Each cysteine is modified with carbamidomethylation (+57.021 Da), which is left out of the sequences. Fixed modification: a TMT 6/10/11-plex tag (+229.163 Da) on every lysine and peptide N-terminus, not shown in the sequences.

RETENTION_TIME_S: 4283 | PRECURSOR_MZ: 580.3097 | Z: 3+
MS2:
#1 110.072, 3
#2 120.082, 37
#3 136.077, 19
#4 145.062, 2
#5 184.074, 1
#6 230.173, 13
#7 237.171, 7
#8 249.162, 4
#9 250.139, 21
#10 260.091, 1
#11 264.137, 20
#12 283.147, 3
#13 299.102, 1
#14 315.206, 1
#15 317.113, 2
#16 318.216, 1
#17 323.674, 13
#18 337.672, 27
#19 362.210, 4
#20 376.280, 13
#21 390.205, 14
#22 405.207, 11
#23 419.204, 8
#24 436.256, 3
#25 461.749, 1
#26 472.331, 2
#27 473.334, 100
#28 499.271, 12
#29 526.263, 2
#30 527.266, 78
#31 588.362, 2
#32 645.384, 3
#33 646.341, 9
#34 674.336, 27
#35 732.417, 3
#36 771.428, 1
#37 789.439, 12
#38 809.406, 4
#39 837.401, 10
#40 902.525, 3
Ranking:
  CHFYIGSGDPK: 0.99
Modified residues: only the fixed ones; Explained intensity: 87%; Backbone bonds with an ion: 10 of 10; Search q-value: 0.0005; Source protein: 4Fe-4S ferredoxin, iron-sulfur binding (Dhaf_0257, B8G0Q6); Precursor neutral mass: 1737.907 Da
Matched peaks: imm(H) = 110.07, imm(F) = 120.08, imm(Y) = 136.08, internal-GS = 145.06, tag ion = 230.17, y2++ = 237.17, internal-SGD = 260.09, b2++ = 264.14, internal-GSGD = 317.11, b3++ = 337.67, a1 = 362.21, y1 = 376.28, b1 = 390.21, b4++ = 419.20, y2 = 473.33, a2 = 499.27, b2 = 527.27, y3 = 588.36, y4 = 645.38, a3 = 646.34, b3 = 674.34, y5 = 732.42, y6-H2O = 771.43, y6 = 789.44, a4 = 809.41, b4 = 837.40, y7 = 902.53

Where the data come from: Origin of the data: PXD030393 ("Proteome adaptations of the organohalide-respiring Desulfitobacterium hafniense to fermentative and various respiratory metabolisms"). organism=Desulfitobacterium hafniense DCB-2. Conditions of this sample: strain: DCB-2; material: cells; extract: OFF-Gel peptide fraction; fraction: 09. Proteins were proteolysed with trypsin. Instrument and fragmentation method: Orbitrap Fusion Lumos, HCD.